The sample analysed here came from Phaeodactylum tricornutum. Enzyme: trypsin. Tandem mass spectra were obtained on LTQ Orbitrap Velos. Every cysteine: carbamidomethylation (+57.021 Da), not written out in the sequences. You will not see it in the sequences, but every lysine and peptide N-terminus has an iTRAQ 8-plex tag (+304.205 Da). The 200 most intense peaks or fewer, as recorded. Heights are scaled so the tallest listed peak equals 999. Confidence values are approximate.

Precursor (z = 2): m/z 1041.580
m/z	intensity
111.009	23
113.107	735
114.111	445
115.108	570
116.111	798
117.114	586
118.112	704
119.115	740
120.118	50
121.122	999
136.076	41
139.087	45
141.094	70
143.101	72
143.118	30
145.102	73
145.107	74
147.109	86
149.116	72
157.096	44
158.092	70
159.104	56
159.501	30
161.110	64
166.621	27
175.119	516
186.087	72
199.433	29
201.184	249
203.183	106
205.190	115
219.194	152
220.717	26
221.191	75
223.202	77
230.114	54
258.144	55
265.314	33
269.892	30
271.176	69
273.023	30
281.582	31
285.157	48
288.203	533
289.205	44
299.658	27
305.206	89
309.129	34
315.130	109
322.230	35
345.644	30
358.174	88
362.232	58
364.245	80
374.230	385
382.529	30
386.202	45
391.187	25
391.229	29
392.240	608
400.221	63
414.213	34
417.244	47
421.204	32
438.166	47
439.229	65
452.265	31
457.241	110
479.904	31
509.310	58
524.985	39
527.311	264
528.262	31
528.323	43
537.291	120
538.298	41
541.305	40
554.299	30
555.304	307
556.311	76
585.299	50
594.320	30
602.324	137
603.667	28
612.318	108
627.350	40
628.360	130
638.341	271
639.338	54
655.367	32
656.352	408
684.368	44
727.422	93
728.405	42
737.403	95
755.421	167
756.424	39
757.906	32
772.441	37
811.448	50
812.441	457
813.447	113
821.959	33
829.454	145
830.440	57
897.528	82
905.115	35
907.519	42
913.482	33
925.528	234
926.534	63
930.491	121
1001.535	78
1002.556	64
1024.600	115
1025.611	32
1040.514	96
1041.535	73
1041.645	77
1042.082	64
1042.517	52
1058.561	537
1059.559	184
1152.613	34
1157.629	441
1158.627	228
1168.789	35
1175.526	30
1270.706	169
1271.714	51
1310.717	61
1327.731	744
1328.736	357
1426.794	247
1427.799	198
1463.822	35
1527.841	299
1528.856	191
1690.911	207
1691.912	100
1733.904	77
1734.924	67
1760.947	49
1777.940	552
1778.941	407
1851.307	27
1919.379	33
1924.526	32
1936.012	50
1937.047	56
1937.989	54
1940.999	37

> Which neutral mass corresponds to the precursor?
It is 2081.145 Da, since (m/z − 1.00728) × 2 gives that value.

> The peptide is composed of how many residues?
Residues: 18.

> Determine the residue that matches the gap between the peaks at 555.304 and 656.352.
The gap equals 101.048 and corresponds to threonine (T), which has a residue mass of 101.048.

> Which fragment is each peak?
175.119: y1+ +R | 288.203: y2+ +I | 417.244: y3+ +E | 602.324: y5+ +GQ | 772.441: y7+ +AV | 829.454: y8+ +G | 930.491: y9+ +T | 1001.535: y10+ +A | 1058.561: y11+ +G | 1157.629: y12+ +V | 1270.706: y13+ +I | 1327.731: y14+ +G | 1426.794: y15+ +V | 1527.841: y16+ +T | 1690.911: y17+ +Y | 392.240: b1+ +S | 555.304: b2+ +Y | 656.352: b3+ +T | 755.421: b4+ +V | 812.441: b5+ +G | 925.528: b6+ +I | 1024.600: b7+ +V | 1310.717: b11+ | 158.092: y1-NH3+ | 271.176: y2-NH3+ | 400.221: y3-NH3+ | 585.299: y5-NH3+ | 684.368: y6-NH3+ | 811.448: y8-H2O+ | 913.482: y9-NH3+ | 457.241: y9-NH3++ | 627.350: y13-NH3++ | 655.367: y14-H2O++ | 537.291: b2-H2O+ | 638.341: b3-H2O+ | 737.403: b4-H2O+ | 907.519: b6-H2O+ | 1777.940: b16-NH3+ | 364.245: a1+ | 527.311: a2+ | 628.360: a3+ | 727.422: a4+ | 897.528: a6+ | 157.096: internal-VG | 186.087: internal-GQ | 230.114: internal-GAT | 258.144: internal-TVG | 285.157: internal-VGQ | 315.130: internal-GQE | 421.204: internal-YTVG | 136.076: Y immonium | 113.107: tag reporter | 114.111: tag reporter | 115.108: tag reporter | 116.111: tag reporter | 117.114: tag reporter | 118.112: tag reporter | 119.115: tag reporter | 120.118: tag reporter | 121.122: tag reporter | 289.205: y2+ M+1 | 538.298: b2-H2O+ M+1 | 556.311: b2+ M+1 | 756.424: b4+ M+1 | 813.447: b5+ M+1 | 926.534: b6+ M+1 | 1025.611: b7+ M+1 | 1059.559: y11+ M+1 | 1158.627: y12+ M+1 | 1271.714: y13+ M+1 | 1328.736: y14+ M+1 | 1427.799: y15+ M+1 | 1528.856: y16+ M+1 | 1691.912: y17+ M+1 | 1778.941: b16-NH3+ M+1

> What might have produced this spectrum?
SYTVGIVGATGAVGQEIR (confidence 99%)

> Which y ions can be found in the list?
y1, y2, y3, y5, y7, y8, y9, y10, y11, y12, y13, y14, y15, y16 and y17.

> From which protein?
Semialdehyde dehydrogenase NAD-binding domain-containing protein (PTTT1_LOCUS46157, A0A8J9TLB1), residues 2 to 19.

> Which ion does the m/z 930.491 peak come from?
Ion y9+ is the peak at m/z 930.491: the last 9 residues (TGAVGQEIR), charge 1+.